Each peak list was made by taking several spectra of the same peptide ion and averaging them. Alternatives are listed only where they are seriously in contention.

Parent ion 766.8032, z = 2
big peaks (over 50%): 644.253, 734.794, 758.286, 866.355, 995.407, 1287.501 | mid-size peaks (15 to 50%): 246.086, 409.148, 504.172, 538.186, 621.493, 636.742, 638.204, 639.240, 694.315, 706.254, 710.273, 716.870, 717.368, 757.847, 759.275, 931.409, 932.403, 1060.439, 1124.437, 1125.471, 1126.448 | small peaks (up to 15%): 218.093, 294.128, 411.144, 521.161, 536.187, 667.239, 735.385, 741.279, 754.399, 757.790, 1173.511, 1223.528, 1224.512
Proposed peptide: NMYEEGDEDM(+15.99)KR 0.90
PTMs: oxidation on M10
Elemental formula: C60H93N17O26S2
Theoretical neutral mass: 1531.5919 Da
Explained intensity: 68%
Backbone bonds with an ion: 5 of 11
Order not fixed by the main ion series: N1-M2, G6-D7, E8-R12
Ions assigned: 218.093 = a2 | 246.086 = b2 | 409.148 = b3 | 521.161 = b4-NH3 | 538.186 = b4 | 639.240 = a5 | 644.253 = y10(2+) | 667.239 = b5 | 694.315 = y5 | 706.254 = b6-H2O | 734.794 = parent-CH4SO(2+) | 757.790 = parent-H2O(2+) | 758.286 = parent-NH3(2+) | 866.355 = y7 | 931.409 = y8-CH4SO | 932.403 = y8-CH4SO isotope | 995.407 = y8 | 1060.439 = y9-CH4SO | 1124.437 = y9 | 1287.501 = y10

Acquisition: Sample organism: Zea mays. Which fragmentation method? CID.